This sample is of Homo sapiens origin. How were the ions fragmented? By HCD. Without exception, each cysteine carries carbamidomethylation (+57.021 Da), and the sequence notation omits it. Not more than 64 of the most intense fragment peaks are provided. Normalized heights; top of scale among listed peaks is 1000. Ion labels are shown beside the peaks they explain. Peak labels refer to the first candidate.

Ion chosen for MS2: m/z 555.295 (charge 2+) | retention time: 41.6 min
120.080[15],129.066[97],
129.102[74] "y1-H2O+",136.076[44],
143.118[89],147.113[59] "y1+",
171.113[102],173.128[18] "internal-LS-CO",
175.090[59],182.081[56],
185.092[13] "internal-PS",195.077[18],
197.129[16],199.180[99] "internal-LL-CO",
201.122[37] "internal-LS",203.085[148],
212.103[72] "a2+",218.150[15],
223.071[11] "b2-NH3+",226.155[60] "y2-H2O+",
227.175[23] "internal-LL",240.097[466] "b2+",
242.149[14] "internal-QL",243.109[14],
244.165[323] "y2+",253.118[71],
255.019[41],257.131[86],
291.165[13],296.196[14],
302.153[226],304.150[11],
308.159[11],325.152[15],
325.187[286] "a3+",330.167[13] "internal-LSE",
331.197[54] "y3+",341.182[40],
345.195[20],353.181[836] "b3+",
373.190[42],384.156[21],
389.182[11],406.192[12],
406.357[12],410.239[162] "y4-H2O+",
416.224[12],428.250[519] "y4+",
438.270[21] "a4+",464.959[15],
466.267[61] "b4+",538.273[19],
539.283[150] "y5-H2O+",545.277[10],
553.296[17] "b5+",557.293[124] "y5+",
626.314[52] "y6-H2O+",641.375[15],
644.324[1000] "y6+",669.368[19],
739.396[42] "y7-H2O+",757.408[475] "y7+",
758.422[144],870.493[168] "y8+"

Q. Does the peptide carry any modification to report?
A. Yes, report cyclisation to pyroglutamate on the N-terminus.

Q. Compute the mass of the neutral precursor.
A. 1108.575 Da, from (m/z − 1.00728) × 2.

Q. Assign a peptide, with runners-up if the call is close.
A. (-17.03)-QQLLSEPSPK
Confidence: 99%
Other possibilities: nothing close

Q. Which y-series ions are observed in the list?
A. y1, y2, y3, y4, y5, y6, y7 and y8.

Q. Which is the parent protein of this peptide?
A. Lipid transferase CIDEC (CIDEC, Q96AQ7), residues 29 to 38.

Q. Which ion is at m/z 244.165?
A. m/z 244.165 represents y2+, namely the last 2 residues (PK), charge 1+.

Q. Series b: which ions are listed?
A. b2, b3, b4 and b5.